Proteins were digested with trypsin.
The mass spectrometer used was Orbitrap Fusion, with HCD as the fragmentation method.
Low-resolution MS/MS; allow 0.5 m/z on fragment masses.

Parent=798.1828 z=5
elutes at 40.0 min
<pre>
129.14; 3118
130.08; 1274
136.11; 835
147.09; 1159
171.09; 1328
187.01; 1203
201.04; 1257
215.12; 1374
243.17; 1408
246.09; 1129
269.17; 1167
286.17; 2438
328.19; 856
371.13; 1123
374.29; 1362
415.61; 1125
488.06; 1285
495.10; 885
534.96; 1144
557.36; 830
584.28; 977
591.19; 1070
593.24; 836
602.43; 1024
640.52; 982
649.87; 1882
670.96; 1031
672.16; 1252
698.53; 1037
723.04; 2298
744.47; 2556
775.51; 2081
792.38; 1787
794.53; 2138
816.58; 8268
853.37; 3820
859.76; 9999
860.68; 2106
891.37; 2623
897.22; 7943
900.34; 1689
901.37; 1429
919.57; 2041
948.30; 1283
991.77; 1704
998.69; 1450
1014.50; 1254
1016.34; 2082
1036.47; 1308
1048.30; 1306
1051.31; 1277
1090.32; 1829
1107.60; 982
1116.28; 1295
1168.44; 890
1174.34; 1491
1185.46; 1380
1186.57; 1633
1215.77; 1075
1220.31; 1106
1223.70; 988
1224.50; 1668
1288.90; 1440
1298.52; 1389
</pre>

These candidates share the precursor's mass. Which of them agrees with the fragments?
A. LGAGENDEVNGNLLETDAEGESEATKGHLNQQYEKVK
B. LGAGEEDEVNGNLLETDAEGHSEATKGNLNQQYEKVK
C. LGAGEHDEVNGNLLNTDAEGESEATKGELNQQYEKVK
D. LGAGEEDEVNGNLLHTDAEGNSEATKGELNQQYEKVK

Option B: LGAGEEDEVNGNLLETDAEGHSEATKGNLNQQYEKVK.

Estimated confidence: 99%
Fragment matches:
mz,ion
129.14,y1-H2O
136.11,imm. Y
147.09,y1
171.09,b2
246.09,y2
374.29,y3
557.36,b6
672.16,b7
775.51,y13(2+)
794.53,y6
816.58,y22(3+)
859.76,y23(3+)
897.22,y24(3+)
900.34,b9
998.69,b20-H2O(2+)
1014.50,b10
1016.34,y18(2+)
1036.47,y8
1116.28,y20(2+)
1168.44,b12-NH3
1185.46,b12
1224.50,y22(2+) or y33-H2O(3+)
1288.90,y23(2+)
1298.52,b13